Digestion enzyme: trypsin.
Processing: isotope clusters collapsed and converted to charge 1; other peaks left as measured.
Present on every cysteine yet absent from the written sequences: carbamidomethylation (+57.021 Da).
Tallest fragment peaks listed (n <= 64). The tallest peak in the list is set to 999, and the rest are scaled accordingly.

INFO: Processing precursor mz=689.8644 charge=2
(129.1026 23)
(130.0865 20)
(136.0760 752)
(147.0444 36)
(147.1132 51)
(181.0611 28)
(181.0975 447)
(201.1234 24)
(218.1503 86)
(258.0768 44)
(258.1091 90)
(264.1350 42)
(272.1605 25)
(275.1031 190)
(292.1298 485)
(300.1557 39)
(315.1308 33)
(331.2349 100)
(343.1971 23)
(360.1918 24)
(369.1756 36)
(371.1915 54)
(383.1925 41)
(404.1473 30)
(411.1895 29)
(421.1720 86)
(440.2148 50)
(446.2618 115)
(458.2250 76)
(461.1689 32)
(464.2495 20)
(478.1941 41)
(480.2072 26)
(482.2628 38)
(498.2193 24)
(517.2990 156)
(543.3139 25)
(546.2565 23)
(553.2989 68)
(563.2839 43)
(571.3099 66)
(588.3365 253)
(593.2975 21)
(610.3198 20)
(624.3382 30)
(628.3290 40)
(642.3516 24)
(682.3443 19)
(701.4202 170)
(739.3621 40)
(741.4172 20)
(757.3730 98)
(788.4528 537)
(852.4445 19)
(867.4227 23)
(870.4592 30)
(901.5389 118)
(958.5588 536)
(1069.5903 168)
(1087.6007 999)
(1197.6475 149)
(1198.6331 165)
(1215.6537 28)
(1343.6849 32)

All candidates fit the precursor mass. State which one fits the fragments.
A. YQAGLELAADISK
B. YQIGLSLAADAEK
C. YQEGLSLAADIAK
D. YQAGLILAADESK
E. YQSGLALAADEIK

It is C, YQEGLSLAADIAK. Ion matches (b and y): 4 for A, 4 for B, 15 for C, 4 for D and 4 for E.

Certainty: confident, 99%
Matched peaks: 129.1026 y1-18 | 130.0865 y1-17 | 136.0760 imm(Y) | 147.1132 y1 | 201.1234 y2-17 | 218.1503 y2 | 258.1091 internal QE | 264.1350 a2 | 272.1605 internal SLA | 275.1031 b2-17 | 292.1298 b2 | 300.1557 internal EGL | 315.1308 internal QEG | 331.2349 y3 | 343.1971 internal SLAA | 371.1915 internal LAAD | 404.1473 b3-17 | 421.1720 b3 | 446.2618 y4 | 461.1689 b4-17 | 478.1941 b4 | 517.2990 y5 | 571.3099 y6-17 | 588.3365 y6 | 701.4202 y7 | 788.4528 y8 | 901.5389 y9 | 958.5588 y10 | 1069.5903 y11-18 | 1087.6007 y11 | 1197.6475 y12-18 | 1198.6331 y12-17 | 1215.6537 y12